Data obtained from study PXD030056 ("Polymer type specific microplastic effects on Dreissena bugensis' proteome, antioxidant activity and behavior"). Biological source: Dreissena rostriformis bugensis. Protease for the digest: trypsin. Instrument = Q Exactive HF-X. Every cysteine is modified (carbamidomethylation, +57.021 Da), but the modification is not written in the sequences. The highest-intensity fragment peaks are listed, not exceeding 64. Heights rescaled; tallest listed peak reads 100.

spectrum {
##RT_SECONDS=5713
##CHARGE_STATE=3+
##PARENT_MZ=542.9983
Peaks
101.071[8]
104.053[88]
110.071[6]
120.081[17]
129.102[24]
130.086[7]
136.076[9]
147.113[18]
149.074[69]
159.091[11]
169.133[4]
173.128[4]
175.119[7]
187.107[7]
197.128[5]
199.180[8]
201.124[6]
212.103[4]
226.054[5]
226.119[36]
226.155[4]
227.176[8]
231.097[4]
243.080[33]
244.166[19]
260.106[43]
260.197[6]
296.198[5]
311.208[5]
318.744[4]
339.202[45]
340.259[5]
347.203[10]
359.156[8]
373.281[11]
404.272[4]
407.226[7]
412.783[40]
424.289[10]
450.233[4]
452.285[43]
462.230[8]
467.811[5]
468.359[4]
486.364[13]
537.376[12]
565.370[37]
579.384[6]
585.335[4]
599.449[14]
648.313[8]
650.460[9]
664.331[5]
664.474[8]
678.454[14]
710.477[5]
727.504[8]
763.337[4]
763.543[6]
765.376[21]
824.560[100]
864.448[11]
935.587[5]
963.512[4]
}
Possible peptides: {"ILKLPVVVTEQYPK": "highly likely"}
Precursor mass error: -1.6 ppm
From protein: Isochorismatase-like domain-containing protein (DPMN_000926, A0A9D4MGT2)
Precursor neutral mass: 1625.973 Da
Explained peaks:
y1-H2O 129.102
y6 765.376
y2 244.166
y1 147.113
y7 864.448
immonium Y 136.076
b2 227.176
b6 664.474
a2 199.180
immonium Q 101.071
y3 407.226
y1-NH3 130.086
b7 763.543
y5 664.331
y2-H2O 226.155
b4 468.359
y8 963.512
b3-H2O^2 169.133